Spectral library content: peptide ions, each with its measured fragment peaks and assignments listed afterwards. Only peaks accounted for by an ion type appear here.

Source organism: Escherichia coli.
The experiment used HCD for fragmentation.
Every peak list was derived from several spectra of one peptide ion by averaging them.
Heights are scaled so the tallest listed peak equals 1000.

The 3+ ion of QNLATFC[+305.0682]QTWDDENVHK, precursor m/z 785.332
<peaks>
1. mz:225.098 ab:299 (b2-18)
2. mz:226.082 ab:355 (b2-17)
3. mz:243.109 ab:477 (b2)
4. mz:266.161 ab:248 (y2-18)
5. mz:284.171 ab:644 (y2)
6. mz:338.182 ab:169 (b3-18)
7. mz:339.166 ab:773 (b3-17)
8. mz:356.193 ab:229 (b3)
9. mz:383.240 ab:88 (y3)
10. mz:409.219 ab:183 (b4-18)
11. mz:410.202 ab:214 (b4-17)
12. mz:497.283 ab:171 (y4)
13. mz:510.267 ab:89 (b5-18)
14. mz:511.252 ab:117 (b5-17)
15. mz:513.220 ab:75 (y8-17^2+)
16. mz:521.733 ab:60 (y8^2+)
17. mz:626.326 ab:233 (y5)
18. mz:657.334 ab:124 (b6-18)
19. mz:741.352 ab:439 (y6)
20. mz:838.368 ab:91 (y7-18)
21. mz:839.359 ab:61 (y7-17)
22. mz:840.331 ab:107 (y11^2+)
23. mz:856.380 ab:1000 (y7)
24. mz:913.857 ab:66 (y12^2+)
25. mz:964.381 ab:71 (y13^2+)
26. mz:991.396 ab:59 (y14-17^2+)
27. mz:999.904 ab:64 (y14^2+)
28. mz:1024.445 ab:92 (y8-18)
29. mz:1042.458 ab:866 (y8)
30. mz:1125.489 ab:83 (y9-18)
31. mz:1143.506 ab:570 (y9)
32. mz:1254.544 ab:154 (y10-17)
33. mz:1271.567 ab:145 (y10)
</peaks>
Probability: 0.99

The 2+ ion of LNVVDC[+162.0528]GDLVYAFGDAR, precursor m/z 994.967
<peaks>
1. mz:112.088 ab:28 (imm(R-17))
2. mz:120.081 ab:99 (imm(F))
3. mz:136.076 ab:68 (imm(Y))
4. mz:158.093 ab:42 (y1-17)
5. mz:171.149 ab:54 (internal-VV-28)
6. mz:175.119 ab:253 (y1)
7. mz:186.124 ab:109 (internal-NV-28)
8. mz:199.146 ab:25 (internal-VV)
9. mz:200.139 ab:109 (a2)
10. mz:211.108 ab:94 (b2-17)
11. mz:214.118 ab:80 (internal-NV)
12. mz:228.135 ab:1000 (b2)
13. mz:235.110 ab:28 (internal-YA)
14. mz:246.156 ab:554 (y2)
15. mz:286.143 ab:29 (internal-GDL)
16. mz:313.190 ab:33 (internal-NVV)
17. mz:320.127 ab:30 (internal-FGD)
18. mz:327.203 ab:264 (b3)
19. mz:328.186 ab:42 (internal-DLV)
20. mz:344.159 ab:32 (y3-17)
21. mz:401.181 ab:23 (y4-17)
22. mz:418.205 ab:66 (y4)
23. mz:548.246 ab:44 (y5-17)
24. mz:565.272 ab:86 (y5)
25. mz:636.310 ab:112 (y6)
26. mz:799.374 ab:206 (y7)
27. mz:898.441 ab:101 (y8)
28. mz:1011.527 ab:178 (y9)
29. mz:1183.572 ab:104 (y11)
</peaks>
Probability: 0.99